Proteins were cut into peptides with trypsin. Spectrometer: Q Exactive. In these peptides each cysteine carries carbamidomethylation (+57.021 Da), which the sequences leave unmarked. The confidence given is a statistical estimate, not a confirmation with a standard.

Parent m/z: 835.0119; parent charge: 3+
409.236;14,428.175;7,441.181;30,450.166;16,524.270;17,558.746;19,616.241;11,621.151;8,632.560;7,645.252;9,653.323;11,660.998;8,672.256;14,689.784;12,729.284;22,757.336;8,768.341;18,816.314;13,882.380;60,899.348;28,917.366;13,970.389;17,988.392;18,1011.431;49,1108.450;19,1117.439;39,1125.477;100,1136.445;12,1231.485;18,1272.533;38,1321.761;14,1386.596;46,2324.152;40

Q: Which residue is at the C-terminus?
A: Lysine (K)

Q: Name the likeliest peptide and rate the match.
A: SSHSDGTGSTAENFNENDEDYVK (0.99)

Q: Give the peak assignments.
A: 524.27 [y4]; 616.24 [b13++]; 653.32 [y5]; 672.26 [b7]; 689.78 [b14++]; 729.28 [b8]; 768.34 [y6]; 816.31 [b9]; 882.38 [y7]; 899.35 [b10-H2O]; 917.37 [b10]; 970.39 [b11-H2O]; 988.39 [b11]; 1011.43 [y8]; 1108.45 [y9-NH3]; 1117.44 [b12]; 1125.48 [y9]; 1231.49 [b13]; 1272.53 [y10]; 1386.60 [y11]

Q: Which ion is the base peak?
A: It is y9 at m/z 1125.477: the last 9 residues (NENDEDYVK), charge 1+.

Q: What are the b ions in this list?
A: b7, b8, b9, b10, b11, b12, b13 and b14.

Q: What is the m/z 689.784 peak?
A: Assignment for m/z 689.784: b14++, i.e. the first 14 residues (SSHSDGTGSTAENF), charge 2+.

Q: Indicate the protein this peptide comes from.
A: Bifunctional nuclease 2 (BBD2, Q93VH2), residues 71 to 93; number of other genes with the same peptide: 1.